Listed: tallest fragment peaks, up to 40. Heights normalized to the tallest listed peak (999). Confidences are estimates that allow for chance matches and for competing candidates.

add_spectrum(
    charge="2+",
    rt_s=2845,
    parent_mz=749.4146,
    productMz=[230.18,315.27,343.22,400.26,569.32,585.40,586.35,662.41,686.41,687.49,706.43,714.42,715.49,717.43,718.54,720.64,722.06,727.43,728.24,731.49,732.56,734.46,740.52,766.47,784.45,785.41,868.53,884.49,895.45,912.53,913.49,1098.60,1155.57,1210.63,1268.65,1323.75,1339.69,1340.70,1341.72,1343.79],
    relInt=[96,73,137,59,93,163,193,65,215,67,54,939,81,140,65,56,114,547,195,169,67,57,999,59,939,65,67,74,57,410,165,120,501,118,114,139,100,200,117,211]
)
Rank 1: (tmt)-LGGQEPTPSNIR
Confidence: 0.99
Chemical formula: C61[13C]4H109N18[15N]O21
Theoretical neutral mass: 1496.8150 Da
Intensity explained: 68%
Bond coverage: 7 of 11
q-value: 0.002
Neutral mass: 1496.815 Da
Termini: one end was not made by the enzyme
Order not fixed by the main ion series: G3-Q4, P6-T7, P8-N10
Assignments:
315.27	a1
343.22	b1
400.26	b2
569.32	y5-NH3 or y11-H2O++
585.40	b4
586.35	y5
686.41	a5
714.42	b5
715.49	b5 M+1
740.52	precursor-H2O++
766.47	y7-H2O
784.45	y7
785.41	y7 M+1
884.49	a7
912.53	b7
913.49	y8
1098.60	y10
1155.57	y11
1210.63	b10
1323.75	b11

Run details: Sample species: Homo sapiens. Proteins were proteolysed with trypsin. How were the spectra acquired? On Orbitrap Fusion Lumos, using CID. Low-resolution MS/MS; allow 0.5 m/z on fragment masses.